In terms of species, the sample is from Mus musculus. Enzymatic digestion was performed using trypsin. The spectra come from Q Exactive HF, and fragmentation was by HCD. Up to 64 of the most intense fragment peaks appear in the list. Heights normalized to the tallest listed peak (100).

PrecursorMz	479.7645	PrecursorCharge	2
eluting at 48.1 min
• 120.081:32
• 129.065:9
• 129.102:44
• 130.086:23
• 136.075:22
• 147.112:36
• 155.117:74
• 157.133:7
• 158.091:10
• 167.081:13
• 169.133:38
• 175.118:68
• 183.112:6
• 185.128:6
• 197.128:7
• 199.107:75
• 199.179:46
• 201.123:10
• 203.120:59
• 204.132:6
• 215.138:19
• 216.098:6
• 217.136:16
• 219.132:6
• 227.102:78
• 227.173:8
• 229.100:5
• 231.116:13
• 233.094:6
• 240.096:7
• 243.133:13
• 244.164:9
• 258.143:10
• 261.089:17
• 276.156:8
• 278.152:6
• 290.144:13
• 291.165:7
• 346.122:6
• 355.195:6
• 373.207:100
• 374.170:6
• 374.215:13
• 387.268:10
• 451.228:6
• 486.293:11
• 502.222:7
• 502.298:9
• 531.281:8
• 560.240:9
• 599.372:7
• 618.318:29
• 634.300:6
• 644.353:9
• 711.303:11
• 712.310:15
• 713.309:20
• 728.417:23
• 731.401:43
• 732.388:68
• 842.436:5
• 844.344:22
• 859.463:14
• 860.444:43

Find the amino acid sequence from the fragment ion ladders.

The 2+ precursor ion, m/z 479.7645, has neutral mass 957.514 Da.

y fragments, read from the C-terminus, starting with one water and one proton (19.018):
y1 147.112: +128.094 = K
y2 276.156: +129.044 = E
y3 373.207: +97.051 = P
y4 486.293: +113.086 = L/I
y5 599.372: +113.079 = L/I
y6 728.417: +129.045 = E
y7 859.463: +131.046 = M
Spacing between the final y ion and MH+: 99.06 = V

So the match is VMELLPEK, and its mass works out to 957.521 Da. Telling L from I takes more than these masses.

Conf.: almost certain, 99%
Marked peaks: 147.112 = y1+ | 276.156 = y2+ | 373.207 = y3+ | 486.293 = y4+ | 599.372 = y5+ | 728.417 = y6+ | 859.463 = y7+ | 231.116 = b2+ | 129.102 = y1-H2O+ | 130.086 = y1-NH3+ | 258.143 = y2-H2O+ | 355.195 = y3-H2O+ | 842.436 = y7-NH3+ | 203.120 = a2+